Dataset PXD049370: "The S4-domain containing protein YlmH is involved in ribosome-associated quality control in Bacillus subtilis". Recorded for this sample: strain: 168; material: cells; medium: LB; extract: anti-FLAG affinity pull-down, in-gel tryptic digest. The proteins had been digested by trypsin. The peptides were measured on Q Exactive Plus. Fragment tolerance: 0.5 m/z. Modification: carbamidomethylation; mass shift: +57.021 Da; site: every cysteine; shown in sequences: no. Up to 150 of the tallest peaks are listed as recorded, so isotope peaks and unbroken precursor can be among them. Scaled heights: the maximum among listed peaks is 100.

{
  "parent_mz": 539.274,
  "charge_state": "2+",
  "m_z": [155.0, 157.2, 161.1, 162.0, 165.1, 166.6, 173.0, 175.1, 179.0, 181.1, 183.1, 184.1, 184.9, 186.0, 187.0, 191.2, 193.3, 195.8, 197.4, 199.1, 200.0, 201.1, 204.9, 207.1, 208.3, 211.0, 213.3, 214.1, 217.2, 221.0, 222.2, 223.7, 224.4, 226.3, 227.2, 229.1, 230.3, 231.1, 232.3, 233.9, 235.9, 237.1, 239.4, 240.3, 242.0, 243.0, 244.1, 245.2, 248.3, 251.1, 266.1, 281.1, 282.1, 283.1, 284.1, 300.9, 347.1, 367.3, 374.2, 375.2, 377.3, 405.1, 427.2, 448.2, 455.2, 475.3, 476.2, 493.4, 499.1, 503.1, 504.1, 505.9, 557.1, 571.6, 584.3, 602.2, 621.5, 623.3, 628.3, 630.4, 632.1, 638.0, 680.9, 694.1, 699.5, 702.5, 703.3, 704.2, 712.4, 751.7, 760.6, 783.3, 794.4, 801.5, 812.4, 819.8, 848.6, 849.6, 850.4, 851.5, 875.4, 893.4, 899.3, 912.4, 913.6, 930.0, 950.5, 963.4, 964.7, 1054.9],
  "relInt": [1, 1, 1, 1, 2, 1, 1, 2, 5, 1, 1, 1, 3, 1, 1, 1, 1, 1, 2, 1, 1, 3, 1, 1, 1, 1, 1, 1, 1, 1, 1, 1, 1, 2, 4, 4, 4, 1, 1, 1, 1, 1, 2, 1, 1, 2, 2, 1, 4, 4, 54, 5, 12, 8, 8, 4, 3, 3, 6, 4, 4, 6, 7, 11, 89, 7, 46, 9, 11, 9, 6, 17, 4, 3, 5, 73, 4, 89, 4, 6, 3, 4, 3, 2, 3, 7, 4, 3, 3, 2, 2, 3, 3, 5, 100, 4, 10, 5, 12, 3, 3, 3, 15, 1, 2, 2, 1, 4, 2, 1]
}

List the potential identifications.
ALGGGVFPISC
Confidence: almost certain

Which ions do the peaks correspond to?
179.0 -> y1, 266.1 -> y2, 281.1 -> b4-H2O, 282.1 -> b4-NH3, 427.2 -> a6, 455.2 -> b6, 476.2 -> y4, 584.3 -> b7-H2O, 602.2 -> b7, 623.3 -> y5, 699.5 -> b8, 794.4 -> b9-H2O, 812.4 -> b9, 875.4 -> y9-H2O, 893.4 -> y9, 899.3 -> b10

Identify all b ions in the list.
b6, b7, b8, b9 and b10.

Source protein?
Ornithine aminotransferase (rocD, P38021), residues 259 to 269.

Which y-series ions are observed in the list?
y1, y2, y4, y5 and y9.